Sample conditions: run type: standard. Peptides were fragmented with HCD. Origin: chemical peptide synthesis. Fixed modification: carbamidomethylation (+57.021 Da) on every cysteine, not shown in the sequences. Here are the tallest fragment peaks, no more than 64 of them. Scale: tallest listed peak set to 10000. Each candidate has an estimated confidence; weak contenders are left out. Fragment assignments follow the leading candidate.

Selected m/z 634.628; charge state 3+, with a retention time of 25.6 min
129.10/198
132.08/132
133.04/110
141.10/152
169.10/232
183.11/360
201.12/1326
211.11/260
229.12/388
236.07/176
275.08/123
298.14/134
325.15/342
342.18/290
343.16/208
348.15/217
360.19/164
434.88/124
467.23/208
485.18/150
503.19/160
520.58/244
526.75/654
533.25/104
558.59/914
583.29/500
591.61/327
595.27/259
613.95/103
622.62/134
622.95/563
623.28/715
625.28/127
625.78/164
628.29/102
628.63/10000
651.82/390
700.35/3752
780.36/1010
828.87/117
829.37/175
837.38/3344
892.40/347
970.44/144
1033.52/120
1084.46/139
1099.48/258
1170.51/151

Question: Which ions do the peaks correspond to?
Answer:
- 533.25: y4
- 526.75: y8^2
- 583.29: y9^2
- 651.82: y10^2
- 700.35: y11^2
- 780.36: y12^2
- 520.58: y12^3
- 837.38: y13^2
- 558.59: y13^3
- 591.61: y14^3
- 229.12: b2
- 343.16: b3
- 503.19: b4
- 828.87: y13-NH3^2
- 211.11: b2-H2O
- 325.15: b3-H2O
- 485.18: b4-H2O
- 201.12: a2
- 628.63: p-H2O^3
- 275.08: internal NC
- 133.04: imm(C(cam))
- 829.37: y13-NH3^2 M+1

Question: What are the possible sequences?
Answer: EVNCPHLSREFCTPR (0.99)